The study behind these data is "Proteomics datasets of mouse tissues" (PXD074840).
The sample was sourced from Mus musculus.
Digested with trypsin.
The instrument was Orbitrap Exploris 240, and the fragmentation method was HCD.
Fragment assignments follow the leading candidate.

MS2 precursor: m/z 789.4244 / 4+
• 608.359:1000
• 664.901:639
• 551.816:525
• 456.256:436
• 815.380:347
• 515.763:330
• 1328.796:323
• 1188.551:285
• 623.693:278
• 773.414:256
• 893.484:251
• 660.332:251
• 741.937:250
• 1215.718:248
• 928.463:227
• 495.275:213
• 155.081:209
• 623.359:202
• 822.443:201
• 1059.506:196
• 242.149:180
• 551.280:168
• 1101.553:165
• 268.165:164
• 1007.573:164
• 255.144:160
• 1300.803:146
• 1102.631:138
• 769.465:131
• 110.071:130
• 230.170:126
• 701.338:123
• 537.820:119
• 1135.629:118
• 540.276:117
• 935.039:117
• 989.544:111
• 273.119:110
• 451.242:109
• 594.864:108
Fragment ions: [(155.08, "int. PG"), (230.17, "whole tag"), (255.14, "y2-NH3"), (268.17, "int. IPG"), (273.12, "int. TNG"), (456.26, "y4"), (495.28, "b6 2+"), (540.28, "int. PGITNG"), (551.82, "b7 2+"), (608.36, "b8 2+"), (664.90, "b9 2+"), (701.34, "y6"), (741.94, "b11 2+"), (815.38, "y7"), (928.46, "y8"), (989.54, "b6"), (1059.51, "y9"), (1102.63, "b7"), (1188.55, "y10"), (1215.72, "b8"), (1300.80, "a9"), (1328.80, "b9")]
Proposed peptide: (+229.16)-RVPFMELIIPGITNGVEMLNNMPSPR
Match probability: 0.90
Modified residues: a TMT 6/10/11-plex tag on the N-terminus; Formula: C137[13C]4H233N36[15N]O38S3; Calculated mass: 3153.6704 Da; Precursor error: -0.6 ppm; Bond coverage: 11 of 25; Protein: Sulfotransferase 1 family member D1 (Sult1d1, Q3UZZ6); Protein's organism: Mus musculus; Observed mass: 3153.668 Da; Order not shown by the fragments: R1-E6, P10-G11, I12-V16, N21-M22, P23-R26